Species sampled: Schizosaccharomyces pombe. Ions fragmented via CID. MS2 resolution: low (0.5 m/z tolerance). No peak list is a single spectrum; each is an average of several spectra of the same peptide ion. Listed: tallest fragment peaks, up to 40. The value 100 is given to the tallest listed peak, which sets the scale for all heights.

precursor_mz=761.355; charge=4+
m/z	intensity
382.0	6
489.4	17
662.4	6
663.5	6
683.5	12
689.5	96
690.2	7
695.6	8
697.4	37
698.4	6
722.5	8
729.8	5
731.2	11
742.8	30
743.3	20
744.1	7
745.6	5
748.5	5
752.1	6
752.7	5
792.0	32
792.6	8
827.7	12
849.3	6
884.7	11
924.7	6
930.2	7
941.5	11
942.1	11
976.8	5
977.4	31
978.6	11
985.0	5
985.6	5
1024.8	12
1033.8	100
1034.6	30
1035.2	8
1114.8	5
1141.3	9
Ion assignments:
* 1033.8 = y20(2+)
* 689.5 = y20(3+)
* 792.0 = y15(2+)
* 977.4 = b8
* 742.8 = y14(2+)
* 489.4 = b8(2+) or y14-H2O(3+)
* 1024.8 = y20-H2O(2+) or y20-NH3(2+)
* 827.7 = y16(2+)
* 731.2 = b13(2+)
* 978.6 = b8 M+1
* 941.5 = y18(2+)
* 884.7 = y17(2+)
* 1141.3 = y22(2+)
* 695.6 = b12(2+)
* 663.5 = b5
* 382.0 = b6(2+)
* 985.0 = y19(2+)
Proposed sequence: VRPM(+15.99)YVSQPSNNAVGVNHPNDNSDSEAK - 90%
Modified residues: oxidation on M4
Share of listed intensity explained: 65%
Bonds covered: 9 of 27
Source protein: Casein kinase I homolog 2 (cki2, P40234)
Location: 395-422
Taxon: Schizosaccharomyces pombe